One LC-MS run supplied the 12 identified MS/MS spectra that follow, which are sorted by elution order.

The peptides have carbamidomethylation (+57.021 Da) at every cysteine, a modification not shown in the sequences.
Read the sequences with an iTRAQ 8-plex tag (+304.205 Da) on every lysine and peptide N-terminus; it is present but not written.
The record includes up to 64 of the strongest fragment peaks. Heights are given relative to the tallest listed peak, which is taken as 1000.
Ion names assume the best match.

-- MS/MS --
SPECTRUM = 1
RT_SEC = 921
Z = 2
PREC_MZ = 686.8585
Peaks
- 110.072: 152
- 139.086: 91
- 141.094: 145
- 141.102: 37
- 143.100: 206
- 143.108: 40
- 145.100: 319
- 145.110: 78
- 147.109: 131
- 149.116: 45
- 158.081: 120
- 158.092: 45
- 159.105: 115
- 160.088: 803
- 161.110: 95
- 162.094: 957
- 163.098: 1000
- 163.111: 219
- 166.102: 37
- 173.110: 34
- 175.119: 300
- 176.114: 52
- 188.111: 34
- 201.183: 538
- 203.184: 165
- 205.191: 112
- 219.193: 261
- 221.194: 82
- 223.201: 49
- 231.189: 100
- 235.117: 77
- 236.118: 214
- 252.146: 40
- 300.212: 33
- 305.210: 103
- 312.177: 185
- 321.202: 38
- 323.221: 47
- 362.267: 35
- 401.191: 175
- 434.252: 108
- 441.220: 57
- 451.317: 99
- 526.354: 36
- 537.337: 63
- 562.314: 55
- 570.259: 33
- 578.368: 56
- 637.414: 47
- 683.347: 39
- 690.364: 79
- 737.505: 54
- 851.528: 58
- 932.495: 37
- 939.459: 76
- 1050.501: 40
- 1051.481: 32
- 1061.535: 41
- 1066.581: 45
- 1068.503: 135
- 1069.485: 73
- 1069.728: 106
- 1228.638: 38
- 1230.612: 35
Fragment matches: y1 +R = 175.119, y2 +H = 312.177, y3 +E = 441.220, y4 +E = 570.259, y5 +I = 683.347, y7 +QQ = 939.459, b1 +E = 434.252, b2 +Q = 562.314, b3 +Q = 690.364, b5 +IE = 932.495, b6 +E = 1061.535, y1-NH3 = 158.092, imm(H) = 110.072, whole tag = 305.210
Candidate: EQQIEEHR
Estimated probability: 90%
Modified residues: only the fixed ones
Stretches of unproven order: none

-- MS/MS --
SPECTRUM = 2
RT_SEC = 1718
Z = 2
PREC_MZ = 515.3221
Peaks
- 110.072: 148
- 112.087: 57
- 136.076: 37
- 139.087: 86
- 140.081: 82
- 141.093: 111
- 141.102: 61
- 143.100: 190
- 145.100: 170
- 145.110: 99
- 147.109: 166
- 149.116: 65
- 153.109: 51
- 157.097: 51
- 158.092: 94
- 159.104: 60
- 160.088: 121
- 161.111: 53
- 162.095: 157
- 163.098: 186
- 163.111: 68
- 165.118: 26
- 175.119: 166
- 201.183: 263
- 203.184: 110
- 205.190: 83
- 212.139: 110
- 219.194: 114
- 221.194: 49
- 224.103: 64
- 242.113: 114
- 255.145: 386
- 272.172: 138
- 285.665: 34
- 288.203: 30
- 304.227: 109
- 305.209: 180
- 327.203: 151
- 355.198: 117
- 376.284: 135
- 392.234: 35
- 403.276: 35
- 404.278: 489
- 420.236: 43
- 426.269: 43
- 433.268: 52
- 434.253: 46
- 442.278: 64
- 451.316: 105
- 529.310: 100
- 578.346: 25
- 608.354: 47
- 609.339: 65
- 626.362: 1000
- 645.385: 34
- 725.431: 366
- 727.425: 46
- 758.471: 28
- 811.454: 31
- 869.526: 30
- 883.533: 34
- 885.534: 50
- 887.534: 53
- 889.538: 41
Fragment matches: y1 +R = 175.119, y2 +P = 272.172, y4 +GL = 442.278, y5 +S = 529.310, y6 +P = 626.362, b1 +V = 404.278, b4 +PSG = 645.385, b5 +L = 758.471, y1-NH3 = 158.092, y2-NH3 = 255.145, y6-H2O = 608.354, y6-NH3 = 609.339, a1 = 376.284, internal PSG-H2O = 224.103, internal PSG = 242.113, internal PSGL = 355.198, imm(R-NH3) = 112.087
Candidate: VPSGLPR
Estimated probability: 99%
Modified residues: only the fixed ones
Stretches of unproven order: none

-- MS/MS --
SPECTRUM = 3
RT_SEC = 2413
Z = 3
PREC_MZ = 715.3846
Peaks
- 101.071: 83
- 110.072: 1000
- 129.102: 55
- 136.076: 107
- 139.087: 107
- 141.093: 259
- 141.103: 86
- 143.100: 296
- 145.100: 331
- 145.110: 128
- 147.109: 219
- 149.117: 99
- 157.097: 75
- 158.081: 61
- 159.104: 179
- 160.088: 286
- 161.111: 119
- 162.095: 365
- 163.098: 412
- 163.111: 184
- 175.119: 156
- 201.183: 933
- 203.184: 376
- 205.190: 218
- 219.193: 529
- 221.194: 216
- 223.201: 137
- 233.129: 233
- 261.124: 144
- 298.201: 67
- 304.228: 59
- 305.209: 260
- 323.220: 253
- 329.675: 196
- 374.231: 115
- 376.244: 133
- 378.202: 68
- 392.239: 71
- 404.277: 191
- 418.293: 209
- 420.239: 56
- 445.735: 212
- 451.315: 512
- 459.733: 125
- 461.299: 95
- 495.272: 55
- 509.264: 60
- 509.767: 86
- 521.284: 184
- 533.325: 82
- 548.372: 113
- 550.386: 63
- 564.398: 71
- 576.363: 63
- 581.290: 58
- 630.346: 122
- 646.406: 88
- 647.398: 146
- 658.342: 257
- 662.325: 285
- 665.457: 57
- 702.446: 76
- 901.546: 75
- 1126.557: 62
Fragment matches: y1 +K = 451.315, y2 +L = 564.398, b1 +A = 376.244, b3 +IS = 576.363, b4 +A = 647.398, b8(2+) = 581.290, a3 = 548.372, imm(H) = 110.072, whole tag = 305.209
Candidate: AISAHFDDSSASSLK
Estimated probability: 90%
Modified residues: only the fixed ones
Stretches of unproven order: I2-S3, H5-D8, S9-S13

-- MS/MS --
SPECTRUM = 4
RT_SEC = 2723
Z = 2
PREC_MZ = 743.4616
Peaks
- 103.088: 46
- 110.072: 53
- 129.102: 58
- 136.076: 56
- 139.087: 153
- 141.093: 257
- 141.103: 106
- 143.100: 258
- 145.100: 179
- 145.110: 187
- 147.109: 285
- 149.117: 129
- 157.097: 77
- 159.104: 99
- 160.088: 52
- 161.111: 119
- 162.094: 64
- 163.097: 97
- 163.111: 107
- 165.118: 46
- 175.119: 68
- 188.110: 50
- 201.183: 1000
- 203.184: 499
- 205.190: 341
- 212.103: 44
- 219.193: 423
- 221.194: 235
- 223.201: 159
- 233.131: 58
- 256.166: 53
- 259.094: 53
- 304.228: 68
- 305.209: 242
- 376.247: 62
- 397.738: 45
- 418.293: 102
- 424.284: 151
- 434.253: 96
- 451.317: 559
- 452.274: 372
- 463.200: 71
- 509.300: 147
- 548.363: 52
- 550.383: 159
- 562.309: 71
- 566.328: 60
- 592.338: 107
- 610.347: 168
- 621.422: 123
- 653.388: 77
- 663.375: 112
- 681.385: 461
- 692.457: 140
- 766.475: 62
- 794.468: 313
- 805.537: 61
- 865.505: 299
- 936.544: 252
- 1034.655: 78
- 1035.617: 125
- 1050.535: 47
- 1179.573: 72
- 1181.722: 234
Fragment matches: y1 +K = 451.317, y2 +V = 550.383, y3 +A = 621.422, y4 +A = 692.457, y5 +I = 805.537, y8 +GTA = 1034.655, b1 +F = 452.274, b2 +G = 509.300, b3 +T = 610.347, b4 +A = 681.385, b5 +I = 794.468, b6 +A = 865.505, b7 +A = 936.544, b8 +V = 1035.617, b3-H2O = 592.338, b4-H2O = 663.375, a1 = 424.284, a4 = 653.388, a5 = 766.475, internal AIA = 256.166, whole tag = 305.209
Candidate: FGTAIAAVK
Estimated probability: 99%
Modified residues: only the fixed ones
Stretches of unproven order: none

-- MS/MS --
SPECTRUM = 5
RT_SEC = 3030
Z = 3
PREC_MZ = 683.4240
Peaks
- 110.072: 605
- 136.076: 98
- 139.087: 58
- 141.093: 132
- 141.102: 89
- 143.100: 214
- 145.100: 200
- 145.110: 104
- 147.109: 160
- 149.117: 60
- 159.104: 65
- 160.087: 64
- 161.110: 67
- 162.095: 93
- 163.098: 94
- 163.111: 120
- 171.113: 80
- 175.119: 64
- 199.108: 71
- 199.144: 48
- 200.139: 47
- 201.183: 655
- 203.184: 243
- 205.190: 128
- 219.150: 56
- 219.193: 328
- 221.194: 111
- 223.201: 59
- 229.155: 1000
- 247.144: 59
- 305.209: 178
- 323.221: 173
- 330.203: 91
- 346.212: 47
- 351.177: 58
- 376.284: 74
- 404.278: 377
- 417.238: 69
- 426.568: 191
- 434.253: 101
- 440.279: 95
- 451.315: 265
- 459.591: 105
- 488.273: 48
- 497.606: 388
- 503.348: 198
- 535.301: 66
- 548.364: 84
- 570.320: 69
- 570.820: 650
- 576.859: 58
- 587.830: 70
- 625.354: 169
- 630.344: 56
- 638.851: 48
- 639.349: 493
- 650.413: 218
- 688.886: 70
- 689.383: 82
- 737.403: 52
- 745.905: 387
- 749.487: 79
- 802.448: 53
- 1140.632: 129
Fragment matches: y1 +K = 451.315, y5(2+) = 576.859, b1 +V = 404.278, b2 +V = 503.348, b3 +F = 650.413, b4 +V = 749.487, a1 = 376.284, whole tag = 305.209
Candidate: VVFVFGPDKK
Estimated probability: 90%
Modified residues: only the fixed ones
Stretches of unproven order: G6-K9

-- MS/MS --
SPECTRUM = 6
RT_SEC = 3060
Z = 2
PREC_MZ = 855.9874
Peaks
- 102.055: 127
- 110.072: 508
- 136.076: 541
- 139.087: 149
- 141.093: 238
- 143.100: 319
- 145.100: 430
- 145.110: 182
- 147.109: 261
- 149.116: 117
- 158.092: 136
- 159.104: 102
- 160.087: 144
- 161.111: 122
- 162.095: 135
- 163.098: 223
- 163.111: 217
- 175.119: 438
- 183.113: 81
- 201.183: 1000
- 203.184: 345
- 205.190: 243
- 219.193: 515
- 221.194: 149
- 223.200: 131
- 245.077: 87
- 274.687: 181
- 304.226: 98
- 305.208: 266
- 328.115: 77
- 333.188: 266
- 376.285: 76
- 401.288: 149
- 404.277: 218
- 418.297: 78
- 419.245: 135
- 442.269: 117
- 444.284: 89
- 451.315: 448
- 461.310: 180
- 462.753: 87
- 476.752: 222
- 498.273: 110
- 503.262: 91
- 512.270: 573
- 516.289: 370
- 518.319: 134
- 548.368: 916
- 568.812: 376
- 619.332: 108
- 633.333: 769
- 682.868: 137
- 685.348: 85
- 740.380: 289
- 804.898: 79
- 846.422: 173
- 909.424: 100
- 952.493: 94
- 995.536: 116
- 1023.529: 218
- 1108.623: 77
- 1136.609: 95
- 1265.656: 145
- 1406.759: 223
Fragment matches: y1 +R = 175.119, y3 +II = 401.288, b1 +H = 442.269, b3 +EN = 685.348, y1-NH3 = 158.092, b10-NH3 = 1406.759, imm(E) = 102.055, imm(H) = 110.072
Candidate: HENIIGINDIIR
Estimated probability: 90%
Modified residues: only the fixed ones
Stretches of unproven order: E2-N3, I4-D9

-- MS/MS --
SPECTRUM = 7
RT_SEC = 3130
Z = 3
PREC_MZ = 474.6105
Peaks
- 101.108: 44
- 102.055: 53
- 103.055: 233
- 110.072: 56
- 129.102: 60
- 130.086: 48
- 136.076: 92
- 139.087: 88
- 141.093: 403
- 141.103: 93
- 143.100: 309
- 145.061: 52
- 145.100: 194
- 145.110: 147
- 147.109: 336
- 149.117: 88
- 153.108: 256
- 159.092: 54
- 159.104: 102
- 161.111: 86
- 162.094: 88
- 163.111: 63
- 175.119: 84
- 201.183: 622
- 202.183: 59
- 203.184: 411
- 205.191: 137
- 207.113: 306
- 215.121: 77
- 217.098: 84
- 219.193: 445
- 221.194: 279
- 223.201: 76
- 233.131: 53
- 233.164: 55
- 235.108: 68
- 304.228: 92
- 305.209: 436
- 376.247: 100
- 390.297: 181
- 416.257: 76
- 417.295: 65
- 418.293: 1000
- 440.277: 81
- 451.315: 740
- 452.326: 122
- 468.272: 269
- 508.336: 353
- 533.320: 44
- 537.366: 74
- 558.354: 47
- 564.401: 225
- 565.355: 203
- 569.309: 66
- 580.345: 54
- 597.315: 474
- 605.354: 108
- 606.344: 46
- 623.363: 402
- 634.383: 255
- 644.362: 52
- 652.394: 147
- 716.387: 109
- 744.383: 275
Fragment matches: y1 +K = 451.315, y2 +G = 508.336, y3 +D = 623.363, b1 +I = 418.293, b2 +F = 565.355, b3 +S = 652.394, y3-H2O = 605.354, b3-H2O = 634.383, a1 = 390.297, a2 = 537.366, whole tag = 305.209
Candidate: IFSFDGK
Estimated probability: 99%
Modified residues: only the fixed ones
Stretches of unproven order: none

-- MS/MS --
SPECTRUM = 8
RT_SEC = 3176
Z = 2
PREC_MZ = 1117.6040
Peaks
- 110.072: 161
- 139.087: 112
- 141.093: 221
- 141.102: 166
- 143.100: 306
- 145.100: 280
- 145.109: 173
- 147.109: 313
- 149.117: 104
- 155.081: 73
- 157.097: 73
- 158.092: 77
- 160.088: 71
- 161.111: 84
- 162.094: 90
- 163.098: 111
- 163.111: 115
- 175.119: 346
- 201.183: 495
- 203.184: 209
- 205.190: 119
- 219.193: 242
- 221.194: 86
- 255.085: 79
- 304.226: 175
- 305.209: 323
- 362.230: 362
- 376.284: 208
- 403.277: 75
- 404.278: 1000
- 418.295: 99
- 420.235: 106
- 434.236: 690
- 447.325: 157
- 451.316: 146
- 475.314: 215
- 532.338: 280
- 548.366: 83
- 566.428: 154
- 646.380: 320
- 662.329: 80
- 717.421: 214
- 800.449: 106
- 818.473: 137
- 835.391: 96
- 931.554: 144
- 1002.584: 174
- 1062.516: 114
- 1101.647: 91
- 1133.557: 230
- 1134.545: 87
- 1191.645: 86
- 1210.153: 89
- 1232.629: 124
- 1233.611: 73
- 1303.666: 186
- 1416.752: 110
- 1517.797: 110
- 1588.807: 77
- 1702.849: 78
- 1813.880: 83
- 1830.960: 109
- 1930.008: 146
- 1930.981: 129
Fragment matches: y1 +R = 175.119, y4 +SAT = 434.236, y8 = 835.391, y10 +NI = 1062.516, y11 +A = 1133.557, y12 +V = 1232.629, y13 +A = 1303.666, y14 +L = 1416.752, y15 +T = 1517.797, y16 +A = 1588.807, y17 +N = 1702.849, y18 +Q = 1830.960, b1 +V = 404.278, b2 +Q = 532.338, b3 +N = 646.380, b4 +A = 717.421, b5 +T = 818.473, b6 +L = 931.554, b7 +A = 1002.584, b8 +V = 1101.647, y1-NH3 = 158.092, y18-NH3 = 1813.880, b5-H2O = 800.449, a1 = 376.284
Candidate: VQNATLAVANITNADSATR
Estimated probability: 99%
Modified residues: only the fixed ones
Stretches of unproven order: N10-I11, T12-D15, S16-T18

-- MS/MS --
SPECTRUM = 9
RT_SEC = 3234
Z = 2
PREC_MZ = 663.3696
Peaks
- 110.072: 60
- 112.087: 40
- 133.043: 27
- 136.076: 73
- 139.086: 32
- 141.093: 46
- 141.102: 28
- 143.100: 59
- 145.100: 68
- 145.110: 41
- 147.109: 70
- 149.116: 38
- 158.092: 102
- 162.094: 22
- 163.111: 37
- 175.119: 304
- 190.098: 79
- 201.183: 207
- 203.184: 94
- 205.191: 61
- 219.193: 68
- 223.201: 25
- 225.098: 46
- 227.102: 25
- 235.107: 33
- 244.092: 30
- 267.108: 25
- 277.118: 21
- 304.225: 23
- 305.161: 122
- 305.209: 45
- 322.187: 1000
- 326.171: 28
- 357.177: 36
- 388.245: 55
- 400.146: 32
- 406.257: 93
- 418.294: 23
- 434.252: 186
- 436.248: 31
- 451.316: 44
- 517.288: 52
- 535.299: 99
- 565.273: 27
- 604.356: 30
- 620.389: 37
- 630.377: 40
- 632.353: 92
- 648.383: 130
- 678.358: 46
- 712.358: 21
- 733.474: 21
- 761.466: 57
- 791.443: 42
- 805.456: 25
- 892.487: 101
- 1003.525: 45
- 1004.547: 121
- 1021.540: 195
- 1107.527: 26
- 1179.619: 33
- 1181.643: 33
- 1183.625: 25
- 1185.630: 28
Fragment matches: y1 +R = 175.119, y2 +F = 322.187, y4 +QD = 565.273, y5 +L = 678.358, y6 +L = 791.443, y7 +T = 892.487, b1 +E = 434.252, b2 +T = 535.299, b3 +L = 648.383, b4 +L = 761.466, b6 +QD = 1004.547, y1-NH3 = 158.092, y2-NH3 = 305.161, b2-H2O = 517.288, b3-H2O = 630.377, a1 = 406.257, a3 = 620.389, a4 = 733.474, internal QD = 244.092, internal LQD = 357.177, imm(R-NH3) = 112.087
Candidate: ETLLQDFR
Estimated probability: 99%
Modified residues: only the fixed ones
Stretches of unproven order: Q5-D6

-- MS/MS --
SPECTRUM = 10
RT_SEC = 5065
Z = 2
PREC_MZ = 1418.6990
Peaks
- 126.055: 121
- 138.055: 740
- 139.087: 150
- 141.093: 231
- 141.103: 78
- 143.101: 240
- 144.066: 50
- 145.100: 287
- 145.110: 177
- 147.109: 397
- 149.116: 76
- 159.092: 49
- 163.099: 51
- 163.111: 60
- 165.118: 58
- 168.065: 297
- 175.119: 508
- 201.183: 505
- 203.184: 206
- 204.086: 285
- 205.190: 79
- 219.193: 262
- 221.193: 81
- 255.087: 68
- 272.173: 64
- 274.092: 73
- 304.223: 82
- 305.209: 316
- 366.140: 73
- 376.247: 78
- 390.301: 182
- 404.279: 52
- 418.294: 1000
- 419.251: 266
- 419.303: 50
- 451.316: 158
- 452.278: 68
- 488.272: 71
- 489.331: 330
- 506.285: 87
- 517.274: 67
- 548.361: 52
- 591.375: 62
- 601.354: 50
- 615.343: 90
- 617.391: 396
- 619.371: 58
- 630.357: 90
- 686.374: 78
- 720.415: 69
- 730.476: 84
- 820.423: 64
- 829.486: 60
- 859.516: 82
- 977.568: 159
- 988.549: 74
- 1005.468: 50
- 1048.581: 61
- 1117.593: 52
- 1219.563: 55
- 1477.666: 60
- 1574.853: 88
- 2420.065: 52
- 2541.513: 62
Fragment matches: y1 +R = 175.119, y4 +LND = 517.274, y5 +L = 630.357, y10 = 1219.563, y12 +EE = 1477.666, b1 +I = 418.294, b2 +A = 489.331, b3 +Q = 617.391, b4 +L = 730.476, b5 +E = 859.516, b6 +E = 988.549, b7 +E = 1117.593, a1 = 390.301, whole tag = 305.209
Candidate: IAQLEEELEEEQSNMELLNDR
Estimated probability: 99%
Modified residues: only the fixed ones
Stretches of unproven order: L8-E9, Q12-E16, L18-D20

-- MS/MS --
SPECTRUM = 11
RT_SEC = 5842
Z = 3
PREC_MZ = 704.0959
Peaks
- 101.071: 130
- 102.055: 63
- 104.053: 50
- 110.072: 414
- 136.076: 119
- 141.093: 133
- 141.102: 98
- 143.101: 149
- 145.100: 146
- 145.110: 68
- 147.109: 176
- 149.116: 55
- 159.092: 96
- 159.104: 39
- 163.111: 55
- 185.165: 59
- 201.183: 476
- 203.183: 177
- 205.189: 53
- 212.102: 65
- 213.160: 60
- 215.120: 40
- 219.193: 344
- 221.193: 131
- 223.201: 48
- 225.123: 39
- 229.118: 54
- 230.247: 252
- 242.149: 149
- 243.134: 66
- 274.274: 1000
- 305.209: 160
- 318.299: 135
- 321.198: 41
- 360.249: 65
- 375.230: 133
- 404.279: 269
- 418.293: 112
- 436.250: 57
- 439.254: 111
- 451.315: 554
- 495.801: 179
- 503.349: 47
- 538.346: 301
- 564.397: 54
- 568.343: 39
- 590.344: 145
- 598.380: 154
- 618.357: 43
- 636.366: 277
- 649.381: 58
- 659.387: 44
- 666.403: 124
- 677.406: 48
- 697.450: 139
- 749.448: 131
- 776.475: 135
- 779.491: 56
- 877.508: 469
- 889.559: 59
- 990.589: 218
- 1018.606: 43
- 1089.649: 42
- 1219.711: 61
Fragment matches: y1 +K = 451.315, y2 +S = 538.346, y3 +Q = 666.403, y4 +L = 779.491, b1 +M = 436.250, b3 +SL = 636.366, b4 +L = 749.448, b5 +Q = 877.508, b6 +L = 990.589, b7 +V = 1089.649, y3-NH3 = 649.381, b3-H2O = 618.357, imm(Q) = 101.071, imm(E) = 102.055, imm(M) = 104.053, whole tag = 305.209
Candidate: MSLLQLVEILQSK
Estimated probability: 99%
Modified residues: only the fixed ones
Stretches of unproven order: S2-L3, E8-I9

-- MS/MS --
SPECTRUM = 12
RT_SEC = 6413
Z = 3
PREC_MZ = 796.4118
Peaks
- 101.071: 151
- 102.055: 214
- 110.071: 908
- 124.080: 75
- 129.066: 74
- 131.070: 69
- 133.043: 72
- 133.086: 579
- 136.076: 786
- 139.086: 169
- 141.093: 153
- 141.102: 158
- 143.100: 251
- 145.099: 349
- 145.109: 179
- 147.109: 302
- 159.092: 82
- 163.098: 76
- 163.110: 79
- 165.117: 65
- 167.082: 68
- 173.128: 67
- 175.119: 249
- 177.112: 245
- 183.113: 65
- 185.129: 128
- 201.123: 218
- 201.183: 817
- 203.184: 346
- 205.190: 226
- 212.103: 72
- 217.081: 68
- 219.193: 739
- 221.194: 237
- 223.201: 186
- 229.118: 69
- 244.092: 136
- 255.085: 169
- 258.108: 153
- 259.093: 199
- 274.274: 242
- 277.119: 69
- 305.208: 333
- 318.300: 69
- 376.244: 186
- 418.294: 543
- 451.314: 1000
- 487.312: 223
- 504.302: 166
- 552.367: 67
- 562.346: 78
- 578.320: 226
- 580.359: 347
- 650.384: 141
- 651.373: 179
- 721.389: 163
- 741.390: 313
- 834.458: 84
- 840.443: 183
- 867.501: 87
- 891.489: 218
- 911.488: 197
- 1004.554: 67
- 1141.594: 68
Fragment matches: y1 +R = 175.119, y7 = 721.389, y8 +I = 834.458, y9 +G = 891.489, y10 +L = 1004.554, b1 +A = 376.244, b3 +GA = 504.302, b4 +F = 651.373, imm(E) = 102.055, imm(C(cam)) = 133.043, whole tag = 305.208
Candidate: AGAFCLSEDAGLGISSTASLR
Estimated probability: 90%
Modified residues: only the fixed ones
Stretches of unproven order: G2-A3, C5-G11, S15-L20

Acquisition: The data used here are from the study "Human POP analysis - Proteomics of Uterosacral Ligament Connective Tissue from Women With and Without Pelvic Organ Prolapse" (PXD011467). Species: Homo sapiens. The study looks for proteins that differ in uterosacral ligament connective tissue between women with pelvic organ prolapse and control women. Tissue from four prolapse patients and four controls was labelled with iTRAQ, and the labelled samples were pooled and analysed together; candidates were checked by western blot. The sample: material: uterosacral ligament connective tissue. The protease used was trypsin. Instrument used: Q Exactive.